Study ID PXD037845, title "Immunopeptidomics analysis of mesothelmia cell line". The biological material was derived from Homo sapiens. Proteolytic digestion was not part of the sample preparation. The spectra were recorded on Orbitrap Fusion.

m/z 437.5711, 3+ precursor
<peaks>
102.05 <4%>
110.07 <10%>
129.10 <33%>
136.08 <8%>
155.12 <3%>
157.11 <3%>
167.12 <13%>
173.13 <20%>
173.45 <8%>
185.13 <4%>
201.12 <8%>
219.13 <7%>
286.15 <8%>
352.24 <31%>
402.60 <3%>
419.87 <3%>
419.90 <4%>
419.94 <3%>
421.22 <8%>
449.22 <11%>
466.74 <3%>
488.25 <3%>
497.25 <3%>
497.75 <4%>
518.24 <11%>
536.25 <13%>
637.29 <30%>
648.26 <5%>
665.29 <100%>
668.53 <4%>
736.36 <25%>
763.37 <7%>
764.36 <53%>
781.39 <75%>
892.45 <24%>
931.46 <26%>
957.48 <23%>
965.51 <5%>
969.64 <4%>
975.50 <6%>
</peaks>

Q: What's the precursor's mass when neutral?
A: Mass (neutral) 1309.691 Da, computed as (m/z − 1.00728) × 3.

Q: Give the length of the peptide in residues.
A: 11 residues.

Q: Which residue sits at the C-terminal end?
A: Valine (V)

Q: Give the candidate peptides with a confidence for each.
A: REYSEVKTVTV [99%]

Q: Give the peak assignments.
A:
665.29 b5
764.36 b6
637.29 a5
736.36 a6
892.45 b7
536.25 b4
449.22 b3
518.24 b4-H2O
136.08 imm. Y
286.15 b2
421.22 a3
201.12 y2-H2O
219.13 y2
975.50 b8-H2O
648.26 b5-NH3
102.05 imm. E
488.25 b8-H2O++
497.25 b8++

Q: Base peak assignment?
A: Peak at m/z 665.29, assigned b5: the first 5 residues (REYSE), charge 1+.

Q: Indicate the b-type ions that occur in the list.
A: b2, b3, b4, b5, b6, b7 and b8.